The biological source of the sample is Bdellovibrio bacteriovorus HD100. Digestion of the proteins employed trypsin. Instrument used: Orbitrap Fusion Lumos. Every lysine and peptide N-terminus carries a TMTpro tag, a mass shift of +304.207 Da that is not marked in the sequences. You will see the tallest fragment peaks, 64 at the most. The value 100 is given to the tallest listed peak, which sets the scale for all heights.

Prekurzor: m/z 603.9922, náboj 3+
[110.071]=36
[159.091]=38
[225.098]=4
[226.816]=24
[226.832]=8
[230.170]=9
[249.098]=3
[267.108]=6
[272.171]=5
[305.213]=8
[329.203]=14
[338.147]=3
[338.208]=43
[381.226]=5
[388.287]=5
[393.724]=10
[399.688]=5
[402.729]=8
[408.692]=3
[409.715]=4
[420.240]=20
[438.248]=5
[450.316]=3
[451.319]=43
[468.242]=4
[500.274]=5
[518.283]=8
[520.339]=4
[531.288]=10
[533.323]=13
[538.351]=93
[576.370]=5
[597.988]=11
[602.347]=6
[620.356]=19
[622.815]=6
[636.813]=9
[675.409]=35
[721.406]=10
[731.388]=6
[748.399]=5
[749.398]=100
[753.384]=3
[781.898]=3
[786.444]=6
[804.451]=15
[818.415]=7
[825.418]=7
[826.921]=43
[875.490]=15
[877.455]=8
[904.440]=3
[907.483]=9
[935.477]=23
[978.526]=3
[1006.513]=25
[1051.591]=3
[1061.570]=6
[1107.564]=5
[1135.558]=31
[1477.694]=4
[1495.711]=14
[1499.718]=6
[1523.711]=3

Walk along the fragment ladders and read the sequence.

The 3+ precursor ion, m/z 603.9922, has neutral mass 1808.955 Da.

y-ion series, C-terminus onward, starting at 19.018 (water plus a proton):
y1 451.319: +432.301 = K(+304.21)
y2 538.351: +87.032 = S
y3 675.409: +137.058 = H
y4 804.451: +129.042 = E
y5 875.490: +71.039 = A
y6 1061.570: +186.080 = W
From the last y ion to the intact peptide (MH+): 748.39 = residues left unassigned

For the b series, read from the N-terminus and start from a proton (1.007):
b1 420.240: +419.233 = D with the terminal +304.21
b2 533.323: +113.083 = L/I
b3 620.356: +87.033 = S
b4 749.398: +129.042 = E
b5 935.477: +186.079 = W
b6 1006.513: +71.036 = A
b7 1135.558: +129.045 = E
How far from the last b ion to MH+ minus water? 656.39 = residues left unassigned

The match is DLSEWAEHSK (calculated mass 1808.955 Da). The steps do not tell L from I, so the letters chosen there are not shown by the ladders.

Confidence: 99%
Ions assigned: 451.319 -> y1, 538.351 -> y2, 675.409 -> y3, 338.208 -> y3^2, 804.451 -> y4, 402.729 -> y4^2, 875.490 -> y5, 438.248 -> y5^2, 1061.570 -> y6, 531.288 -> y6^2, 420.240 -> b1, 533.323 -> b2, 620.356 -> b3, 749.398 -> b4, 935.477 -> b5, 1006.513 -> b6, 1135.558 -> b7, 636.813 -> b8^2, 520.339 -> y2-H2O, 329.203 -> y3-H2O^2, 786.444 -> y4-H2O, 393.724 -> y4-H2O^2, 602.347 -> b3-H2O, 731.388 -> b4-H2O, 721.406 -> a4, 907.483 -> a5, 978.526 -> a6, 1107.564 -> a7, 597.988 -> prec-H2O^3, 225.098 -> internal HS, 249.098 -> internal EH-H2O, 267.108 -> internal EH, 338.147 -> internal AEH, 110.071 -> H immonium, 159.091 -> W immonium, 305.213 -> cleaved tag